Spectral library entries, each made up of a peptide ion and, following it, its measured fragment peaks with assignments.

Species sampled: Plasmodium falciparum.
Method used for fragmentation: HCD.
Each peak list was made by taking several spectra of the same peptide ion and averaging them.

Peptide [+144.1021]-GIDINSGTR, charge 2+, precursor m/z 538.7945
110.071/0.05
136.076/0.04
145.109/0.10 (tag ion)
152.011/0.03
158.092/0.07 (y1-17)
163.119/0.03
174.135/0.10 (a1)
175.119/0.08 (y1)
178.134/0.05
202.130/0.14 (b1)
205.014/0.03
251.151/0.04
257.008/0.03
281.052/0.03
283.048/0.04
287.220/0.06 (a2)
291.216/0.29
315.215/0.09 (b2)
332.241/0.05
348.237/0.03
392.264/0.03
396.204/0.03
402.248/0.04 (a3)
404.300/0.09
419.309/0.03
420.221/0.09 (y4)
429.239/0.03
430.242/1.00 (b3)
438.285/0.04
444.269/0.04
472.265/0.05
505.347/0.08
507.775/0.05
515.332/0.04 (a4)
516.780/0.04
516.840/0.06
517.237/0.06 (y5-17)
517.332/0.11
521.281/0.03
524.315/0.03
529.789/0.13 (precursor-18^2+)
530.282/0.13 (precursor-17^2+)
530.330/0.04
534.264/0.25 (y5)
543.326/0.13 (b4)
573.300/0.05
585.352/0.03
604.325/0.08
620.377/0.04
630.316/0.03 (y6-17)
647.348/1.00 (y6)
657.372/0.11 (b5)
666.394/0.04
744.409/0.03 (b6)
745.342/0.03 (y7-17)
762.375/0.33 (y7)
801.425/0.04 (b7)
817.437/0.04
824.467/0.06
875.460/0.14 (y8)
914.465/0.03
915.450/0.03
931.479/0.11
932.482/0.72
Assignment confidence: 99%

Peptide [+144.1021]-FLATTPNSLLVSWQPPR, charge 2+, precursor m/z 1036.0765
110.071/0.07
127.086/0.07
129.102/0.10
130.064/0.07
132.080/0.07
136.076/0.26
145.108/0.31 (tag ion)
155.081/0.07
157.096/0.07
159.091/0.08 (Imm-W)
167.081/0.07
175.119/0.16 (y1)
183.112/0.06
183.149/0.14
195.076/0.06
211.143/0.08
212.103/0.13 (internal-PN)
212.139/0.07
224.102/0.06
252.097/0.08
264.182/0.07 (a1)
291.215/0.44
292.178/0.15 (b1)
321.156/0.06
351.213/0.06 (y3-18)
352.197/0.08 (y3-17)
369.224/0.36 (y3)
405.262/0.32 (b2)
422.254/0.07
434.240/0.22
448.303/0.08 (a3)
451.266/0.07
462.234/0.15
476.298/0.78 (b3)
479.263/0.09
497.282/0.13 (y4)
517.276/0.10
528.268/0.09
533.319/0.10
534.302/0.24
548.285/0.06
552.306/0.06
553.310/0.13
559.335/1.00 (b4-18)
577.348/0.14 (b4)
593.276/0.15
610.301/0.20
616.355/0.31
634.368/0.08
641.358/0.06
642.372/0.57
659.363/0.07
660.382/0.21 (b5-18)
662.324/0.12
665.343/0.11
678.398/0.12 (b5)
683.360/0.12 (y5)
690.371/0.14
724.312/0.07
770.393/0.29 (y6)
808.425/0.09
869.461/0.13 (y7)
982.544/0.12 (y8)
1393.759/0.11 (y12)
Assignment confidence: 99%

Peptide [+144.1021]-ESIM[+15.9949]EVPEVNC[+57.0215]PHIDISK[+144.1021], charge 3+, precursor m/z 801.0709
110.072/0.53 (Imm-H)
127.087/0.23
129.102/0.18
132.077/0.10
133.043/0.21 (Imm-C(cam))
136.076/0.44
145.108/0.57 (tag ion)
157.097/0.08
166.061/0.11
175.119/0.22
183.113/0.09 (internal-SI-18)
199.109/0.12 (internal-PE-28)
201.124/0.17 (internal-SI)
207.124/0.23 (internal-PH-28)
214.119/0.10 (internal-VN)
215.139/0.10
223.156/0.11 (internal-HI-28)
227.103/0.55 (internal-PE)
228.182/0.15
229.119/0.08 (internal-EV)
235.119/0.48 (internal-PH)
246.157/0.24 (a1)
251.151/0.10 (internal-HI)
274.152/0.37 (b1)
275.082/0.09 (internal-NC[+57.0215])
277.086/0.18 (internal-M[+15.9949]E)
291.215/1.00 (y1)
312.156/0.09
326.171/0.31 (internal-EVP)
343.173/0.09 (b2-18)
361.184/0.48 (b2)
376.153/0.15 (internal-M[+15.9949]EV)
378.247/0.75 (y2)
402.247/0.14
404.300/0.16
420.258/0.09
428.263/0.09
428.755/0.27 (y6^2+)
440.215/0.24 (internal-PEVN)
446.274/0.35 (a3)
456.258/0.15 (b3-18)
463.231/0.20 (internal-PHID)
474.269/0.63 (b3)
477.282/0.23 (y7^2+)
491.332/0.61 (y3)
557.304/0.29 (b4-64)
576.317/0.09 (internal-PHIDI)
605.308/0.27 (y9-18^2+)
606.360/0.84 (y4)
614.320/0.11 (y9^2+)
621.304/0.27 (b4)
663.855/0.10 (y10^2+)
686.348/0.47 (b5-64)
719.444/0.56 (y5)
734.352/0.68
750.346/0.72 (b5)
776.900/0.43 (y12^2+)
785.410/0.30 (b6-64)
833.419/0.34
849.415/0.68 (b6)
856.503/0.23 (y6)
953.555/0.56 (y7)
1075.514/0.10 (b8)
1227.632/0.11 (y9)
Assignment confidence: 99%

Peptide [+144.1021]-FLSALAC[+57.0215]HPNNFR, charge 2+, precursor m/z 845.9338
110.072/0.42 (Imm-H)
129.103/0.26
130.087/0.13
136.076/0.40
145.108/1.00 (tag ion)
147.113/0.22
175.119/0.19 (y1)
230.199/0.24
244.094/0.16
246.158/0.12
258.146/0.25
258.194/0.41
274.154/0.14
276.156/0.17
291.216/0.73
292.179/0.24 (b1)
361.186/0.12
371.279/0.13
378.249/0.44
392.201/0.35
405.262/0.16 (b2)
407.157/0.17
448.742/0.11
474.286/0.18 (b3-18)
485.322/0.19
492.294/0.46 (b3)
502.223/0.14
505.764/0.27
519.272/0.18
520.235/0.27
545.323/0.26 (b4-18)
547.266/0.31
556.289/0.14
563.334/0.27 (b4)
570.286/0.74
589.292/0.17
600.350/0.93
605.323/0.16
615.307/0.19
621.335/0.18
633.318/0.73
637.821/0.17
646.336/0.42
647.330/0.46 (y5)
651.818/0.25
676.418/0.13 (b5)
713.435/0.18
735.379/0.32
746.403/0.36
783.395/0.29
836.961/0.15
842.479/0.24
848.464/0.29
944.415/0.15 (y7)
977.508/0.30
1015.457/0.30 (y8)
1045.538/0.12
1090.592/0.19
1128.539/0.19 (y9)
1205.616/0.12
1286.611/0.19 (y11)
1319.661/0.13
1399.695/0.12 (y12)
1546.763/0.19
Assignment confidence: 99%

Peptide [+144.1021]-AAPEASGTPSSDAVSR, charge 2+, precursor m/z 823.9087
136.076/0.17
145.108/0.22 (tag ion)
158.093/0.04 (y1-17)
169.098/0.05 (internal-AP)
175.119/0.17 (y1)
188.150/0.26 (a1)
199.108/0.11 (internal-TP)
216.146/0.54 (b1)
223.108/0.03
227.103/0.20 (internal-PE)
245.125/0.07 (y2-17)
259.189/0.21 (a2)
262.151/0.08 (y2)
287.184/0.57 (b2)
291.215/0.07
298.140/0.22 (internal-APE)
361.220/0.05 (y3)
367.162/0.03
369.141/0.03
385.172/0.05 (internal-PEAS)
387.152/0.07 (internal-PSSD)
432.257/1.00 (y4)
458.189/0.06 (internal-PSSDA)
485.285/0.11 (a4)
513.280/0.51 (b4)
525.231/0.11
529.269/0.03 (y5-18)
543.243/0.06 (internal-PEASGT)
547.284/0.06 (y5)
556.323/0.05 (a5)
557.258/0.06 (internal-PSSDAV)
584.317/0.32 (b5)
634.317/0.06 (y6)
643.357/0.04 (a6)
653.338/0.12 (b6-18)
671.349/0.12 (b6)
671.816/0.08 (y14-18^2+)
680.820/0.14 (y14^2+)
681.321/0.21 (y14^2+ 13C)
710.362/0.05 (b7-18)
716.339/0.04 (y15^2+)
721.350/0.05 (y7)
728.370/0.08 (b7)
780.398/0.40
785.391/0.04
800.391/0.04 (y8-18)
801.377/0.06 (y8-17)
806.378/0.14
811.408/0.08 (b8-18)
814.905/0.16 (precursor-18^2+)
818.402/0.90 (y8)
829.419/0.18 (b8)
919.448/0.12 (y9)
958.462/0.04 (y10-18)
976.471/0.42 (y10)
1045.496/0.05 (y11-18)
1063.503/0.50 (y11)
1116.534/0.05 (y12-18)
1134.540/0.41 (y12)
1215.564/0.04 (b12)
1263.583/0.17 (y13)
1360.637/0.78 (y14)
1431.671/0.26 (y15)
1502.715/0.22
Assignment confidence: 99%

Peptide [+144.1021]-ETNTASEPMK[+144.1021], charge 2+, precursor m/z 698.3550
145.109/0.08 (tag ion)
195.040/0.02
212.066/0.02
246.157/0.04 (a1)
246.193/0.03
274.152/0.04 (b1)
291.215/0.32 (y1)
374.179/0.02
375.200/0.04 (b2)
388.232/0.02
405.258/0.02
422.255/0.07 (y2)
428.272/0.04
432.239/0.02
445.217/0.04
452.086/0.03
461.248/0.02 (a3)
469.113/0.02
489.242/0.11 (b3)
501.299/0.02 (y3-18)
517.302/0.02
518.306/0.02
519.308/1.00 (y3)
521.307/0.02
544.286/0.02
546.263/0.05
562.295/0.04 (a4)
572.279/0.17 (b4-18)
590.290/0.10 (b4)
599.224/0.02
617.298/0.05
626.834/0.02
630.339/0.10 (y4-18)
632.384/0.02
633.332/0.02 (a5)
637.304/0.02
643.317/0.08 (b5-18)
648.350/0.05 (y4)
649.336/0.06
661.326/0.11 (b5)
667.836/0.02
671.359/0.03
675.884/0.03
676.378/0.08
676.872/0.07
680.344/0.02
680.840/0.03
688.850/0.03
689.351/0.21 (precursor-18^2+)
689.845/0.23 (precursor-17^2+)
690.805/0.03
730.347/0.07 (b6-18)
735.383/0.16 (y5)
748.358/0.04 (b6)
782.392/0.02
806.419/0.14 (y6)
849.406/0.02 (a7)
859.393/0.07 (b7-18)
877.402/0.09 (b7)
889.453/0.02 (y7-18)
907.471/0.06 (y7)
1021.506/0.03 (y8)
1122.556/0.02 (y9)
1251.601/0.02
Assignment confidence: 99%